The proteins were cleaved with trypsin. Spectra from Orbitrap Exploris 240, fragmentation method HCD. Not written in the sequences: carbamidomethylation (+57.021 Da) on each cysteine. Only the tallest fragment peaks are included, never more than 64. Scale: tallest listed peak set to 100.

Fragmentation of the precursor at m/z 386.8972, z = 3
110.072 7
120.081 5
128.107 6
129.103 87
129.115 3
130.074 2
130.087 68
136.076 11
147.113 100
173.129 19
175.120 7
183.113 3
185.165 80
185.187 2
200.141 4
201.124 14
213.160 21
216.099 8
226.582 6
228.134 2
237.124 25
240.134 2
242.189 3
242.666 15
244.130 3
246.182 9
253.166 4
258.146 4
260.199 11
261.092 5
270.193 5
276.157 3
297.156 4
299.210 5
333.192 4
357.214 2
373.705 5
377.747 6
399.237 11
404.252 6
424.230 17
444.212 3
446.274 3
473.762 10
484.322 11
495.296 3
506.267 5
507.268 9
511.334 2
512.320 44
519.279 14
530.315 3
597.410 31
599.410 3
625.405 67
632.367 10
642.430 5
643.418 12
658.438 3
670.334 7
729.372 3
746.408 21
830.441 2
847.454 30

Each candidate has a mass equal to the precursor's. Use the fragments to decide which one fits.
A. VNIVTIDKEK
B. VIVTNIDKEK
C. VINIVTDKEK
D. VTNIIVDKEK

(B)
Ion matches (b and y): 6 for A, 11 for B, 7 for C and 6 for D.

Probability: 99%
Marked peaks:
mz,ion
147.113,y1
276.157,y2
404.252,y3
519.279,y4
632.367,y5
746.408,y6
373.705,y6^2
847.454,y7
424.230,y7^2
473.762,y8^2
213.160,b2
129.103,y1-H2O
130.087,y1-NH3
258.146,y2-H2O
185.165,a2
173.129,VT-CO internal
183.113,VT-H2O internal
200.141,NI-CO internal
201.124,VT internal
216.099,TN internal
228.134,NI internal
244.130,DK internal
357.214,IDK internal
444.212,TNID internal